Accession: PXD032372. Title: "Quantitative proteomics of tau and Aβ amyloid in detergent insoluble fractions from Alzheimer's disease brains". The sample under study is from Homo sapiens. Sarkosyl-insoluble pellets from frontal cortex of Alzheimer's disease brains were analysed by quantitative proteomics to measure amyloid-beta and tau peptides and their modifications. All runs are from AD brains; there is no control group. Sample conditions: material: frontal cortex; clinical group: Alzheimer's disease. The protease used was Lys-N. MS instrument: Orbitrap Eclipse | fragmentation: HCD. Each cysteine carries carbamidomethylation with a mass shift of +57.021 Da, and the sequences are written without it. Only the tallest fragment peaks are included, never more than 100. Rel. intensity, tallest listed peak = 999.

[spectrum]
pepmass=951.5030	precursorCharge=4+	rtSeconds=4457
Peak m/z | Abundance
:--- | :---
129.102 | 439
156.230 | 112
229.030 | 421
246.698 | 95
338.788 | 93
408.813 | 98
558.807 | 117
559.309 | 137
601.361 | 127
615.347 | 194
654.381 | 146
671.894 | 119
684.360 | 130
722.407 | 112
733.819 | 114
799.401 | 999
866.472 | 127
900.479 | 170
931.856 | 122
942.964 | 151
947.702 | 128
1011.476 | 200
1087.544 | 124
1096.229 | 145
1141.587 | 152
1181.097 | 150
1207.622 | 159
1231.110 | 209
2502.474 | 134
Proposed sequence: KSTTLRVDQSILTGESVSVIKHTDPVPDPRAVNQD
Conf.: 60%
Also possible: none in contention
Fragment assignments: y7+ (799.401), y9+ (1011.476), y11+ (1207.622), y20++ (1087.544), y23++ (1231.110), b10++ (558.807), b11++ (615.347), b12++ (671.894), b13++ (722.407), b10++ iso1 (559.309)